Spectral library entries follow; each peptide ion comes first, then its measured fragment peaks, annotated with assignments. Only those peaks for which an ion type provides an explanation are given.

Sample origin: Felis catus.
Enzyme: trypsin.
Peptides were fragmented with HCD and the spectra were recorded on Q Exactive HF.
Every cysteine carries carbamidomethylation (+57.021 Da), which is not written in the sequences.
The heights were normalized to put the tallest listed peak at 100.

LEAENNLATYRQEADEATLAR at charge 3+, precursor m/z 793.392
1) 136.076 = 17.7 Imm-Y
2) 155.082 = 8.9 int AT-H2O
3) 158.092 = 5.7 y1-NH3
4) 173.092 = 19.5 int AT
5) 175.119 = 56.0 y1
6) 183.077 = 9.0 int EA-H2O
7) 201.087 = 20.8 int EA
8) 215.139 = 100.0 a2
9) 229.094 = 10.9 int NN
10) 229.129 = 8.5 y2-NH3
11) 243.134 = 83.3 b2
12) 244.093 = 6.6 int EN
13) 246.156 = 8.2 y2
14) 302.134 = 9.0 int EAT
15) 314.172 = 17.8 b3
16) 429.172 = 7.0 int AENN
17) 531.327 = 20.8 y5
18) 630.324 = 13.1 y11²⁺
19) 660.369 = 50.7 y6
20) 711.853 = 13.1 y12²⁺
21) 762.378 = 34.0 y13²⁺
22) 775.390 = 14.1 y7
23) 789.388 = 5.8 y14-NH3²⁺
24) 797.898 = 63.6 y14²⁺
25) 846.437 = 16.0 y8
26) 854.438 = 26.0 y15²⁺
27) 902.941 = 5.4 y16-NH3²⁺
28) 911.462 = 23.5 y16²⁺
29) 959.975 = 10.8 y17-NH3²⁺
30) 968.483 = 50.7 y17²⁺
31) 975.479 = 8.7 y9
32) 1024.001 = 9.7 y18-H2O²⁺
33) 1033.004 = 26.8 y18²⁺
34) 1060.016 = 13.0 y19-NH3²⁺
35) 1068.522 = 85.3 y19²⁺
36) 1124.040 = 7.5 y20-H2O²⁺
37) 1133.043 = 16.9 y20²⁺
38) 1506.722 = 7.5 y13-NH3
Match confidence: very strong, 99%

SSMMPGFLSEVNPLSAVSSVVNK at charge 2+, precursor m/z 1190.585
1) 171.113 = 10.0 int AV
2) 173.129 = 12.9 int LS-CO
3) 183.149 = 14.8 int PL-CO
4) 201.124 = 32.8 int LS
5) 211.144 = 25.5 int PL
6) 212.104 = 13.4 int NP
7) 229.119 = 13.5 int EV
8) 261.157 = 47.9 y2
9) 288.101 = 100.0 b3-H2O
10) 302.150 = 64.4 int PGF
11) 306.112 = 79.2 b3
12) 325.188 = 27.6 int NPL
13) 360.224 = 32.2 y3
14) 415.232 = 25.6 int PGFL
15) 468.282 = 10.3 int PLSAV
16) 502.265 = 14.7 int PGFLS
17) 546.324 = 15.8 y5
18) 631.306 = 29.5 int PGFLSE
19) 633.359 = 54.7 y6
20) 732.418 = 10.6 y7
21) 890.491 = 13.7 y9
22) 1100.633 = 78.3 y11
23) 1214.666 = 47.9 y12
24) 1313.738 = 10.0 y13
25) 1442.758 = 14.0 y14
26) 1529.809 = 36.7 y15
27) 1642.882 = 14.2 y16
28) 1944.024 = 35.6 y19
Match confidence: very strong, 99%

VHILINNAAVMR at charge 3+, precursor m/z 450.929
1) 72.082 = 17.7 Imm-V
2) 86.097 = 100.0 Imm-L/I
3) 87.056 = 9.8 Imm-N
4) 104.053 = 3.9 Imm-M
5) 110.072 = 8.3 Imm-H
6) 112.088 = 4.8 Imm-R-NH3
7) 158.093 = 9.0 y1-NH3
8) 175.119 = 38.5 y1
9) 237.136 = 6.9 b2
10) 289.133 = 3.6 y2-NH3
11) 306.159 = 4.2 y2
12) 350.219 = 9.8 b3
13) 405.228 = 6.9 y3
14) 463.302 = 5.6 b4
15) 476.263 = 10.2 y4
Match confidence: very strong, 99%